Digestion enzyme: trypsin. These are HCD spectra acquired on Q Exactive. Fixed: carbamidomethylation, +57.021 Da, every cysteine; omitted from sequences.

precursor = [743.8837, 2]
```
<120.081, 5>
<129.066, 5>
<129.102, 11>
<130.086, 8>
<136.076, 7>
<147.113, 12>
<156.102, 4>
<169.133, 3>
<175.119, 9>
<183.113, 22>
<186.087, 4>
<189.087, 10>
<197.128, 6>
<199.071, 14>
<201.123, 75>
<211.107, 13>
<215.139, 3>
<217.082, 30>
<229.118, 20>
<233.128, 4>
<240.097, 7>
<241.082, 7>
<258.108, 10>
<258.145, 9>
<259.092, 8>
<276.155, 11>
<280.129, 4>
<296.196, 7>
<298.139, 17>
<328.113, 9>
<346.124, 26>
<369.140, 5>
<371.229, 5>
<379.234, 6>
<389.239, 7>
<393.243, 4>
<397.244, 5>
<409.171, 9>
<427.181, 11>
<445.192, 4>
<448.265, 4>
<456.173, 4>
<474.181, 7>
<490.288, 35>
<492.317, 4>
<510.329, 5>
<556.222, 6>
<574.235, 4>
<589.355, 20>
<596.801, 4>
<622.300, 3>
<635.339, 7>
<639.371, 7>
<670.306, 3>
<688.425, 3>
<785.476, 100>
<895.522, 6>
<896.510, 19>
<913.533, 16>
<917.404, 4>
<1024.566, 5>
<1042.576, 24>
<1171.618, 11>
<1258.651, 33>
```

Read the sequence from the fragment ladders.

The precursor at m/z 743.8837, charge 2+, has a neutral mass of 1485.753 Da.

In the y series, reading runs from the C-terminus and begins at water plus a proton (19.018):
y1 147.113: +128.095 = K
y2 276.155: +129.042 = E
y3 389.239: +113.084 = L/I
y4 490.288: +101.049 = T
y5 589.355: +99.067 = V
y6 688.425: +99.070 = V
y7 785.476: +97.051 = P
y8 913.533: +128.057 = Q
y9 1042.576: +129.043 = E
y10 1171.618: +129.042 = E
y11 1258.651: +87.033 = S
From: last y ion; to: whole peptide (MH+); difference: 228.11 = a gap consistent with D + L/I, or E + V, or M + P

We read the b series from the N-terminus, starting from a proton (1.007):
b2 229.118: +228.111 = a gap consistent with D + L/I, or E + V, or M + P
b4 445.192: +216.074 = a gap consistent with D + T, or E + S
b5 574.235: +129.043 = E

Putting the steps together: <gap 228.111>SEEQPVVTLEK. This is not a full sequence. Read L as L or I.

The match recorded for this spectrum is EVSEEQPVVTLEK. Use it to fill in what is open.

228.111: EV, 228.111 by calculation
The peptide's calculated mass is 1485.756 Da.

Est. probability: 99%
Explained peaks: y1-H2O = 129.102; y1-NH3 = 130.086; y1 = 147.113; int. PV-CO = 169.133; int. SE-CO = 189.087; int. PV = 197.128; int. SE-H2O = 199.071; a2 = 201.123; b2-H2O = 211.107; int. TL = 215.139; int. SE = 217.082; b2 = 229.118; int. EQ-H2O = 240.097; int. EE-H2O = 241.082; int. EQ = 258.108; y2-H2O = 258.145; int. EE = 259.092; y2 = 276.155; int. PVV = 296.196; b3-H2O = 298.139; int. SEE-H2O = 328.113; int. SEE = 346.124; y3-H2O = 371.229; y3 = 389.239; y7++ = 393.243; int. PVVT = 397.244; b4-H2O = 427.181; b4 = 445.192; y8-H2O++ = 448.265; int. SEEQ = 474.181; y4 = 490.288; int. PVVTL = 510.329; b5-H2O = 556.222; b5 = 574.235; y5 = 589.355; int. PVVTLE = 639.371; y6 = 688.425; y7 = 785.476; y8-H2O = 895.522; y8-NH3 = 896.510; y8 = 913.533; y9-H2O = 1024.566; y9 = 1042.576; y10 = 1171.618; y11 = 1258.651